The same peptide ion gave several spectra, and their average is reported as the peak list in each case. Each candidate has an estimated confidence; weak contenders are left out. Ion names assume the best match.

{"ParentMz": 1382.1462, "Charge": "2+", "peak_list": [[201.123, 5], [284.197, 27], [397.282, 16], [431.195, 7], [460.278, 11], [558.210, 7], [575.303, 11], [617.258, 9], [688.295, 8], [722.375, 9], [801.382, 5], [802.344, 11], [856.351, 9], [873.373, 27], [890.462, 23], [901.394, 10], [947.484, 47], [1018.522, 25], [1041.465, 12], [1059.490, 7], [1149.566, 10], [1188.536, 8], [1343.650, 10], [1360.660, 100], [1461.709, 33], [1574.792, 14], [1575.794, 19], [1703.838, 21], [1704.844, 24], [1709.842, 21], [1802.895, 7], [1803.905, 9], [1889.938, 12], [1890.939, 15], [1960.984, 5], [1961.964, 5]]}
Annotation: 460.278 = y(4); 575.303 = y(5); 722.375 = y(6); 890.462 = y(8); 947.484 = y(9); 1018.522 = y(10); 1149.566 = y(11); 1360.660 = y(13); 1461.709 = y(14); 1574.792 = y(15); 1703.838 = y(16); 1802.895 = y(17); 1889.938 = y(18); 1960.984 = y(19); 431.195 = b(4); 617.258 = b(6); 688.295 = b(7); 856.351 = b(9)-H2O; 1575.794 = y(15) 13C; 1704.844 = y(16) 13C; 1803.905 = y(17) 13C; 1890.939 = y(18) 13C; 1961.964 = y(19) 13C
ID: AMIDGEAN(deam)ASVELTPNMAGPAFDALEK (0.75); else AMIDGEANASVELTPN(deam)MAGPAFDALEK (0.25)
Positional isomers that this scan does not fully resolve.

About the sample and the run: The sample comes from Escherichia coli. Fragment ions were generated by HCD.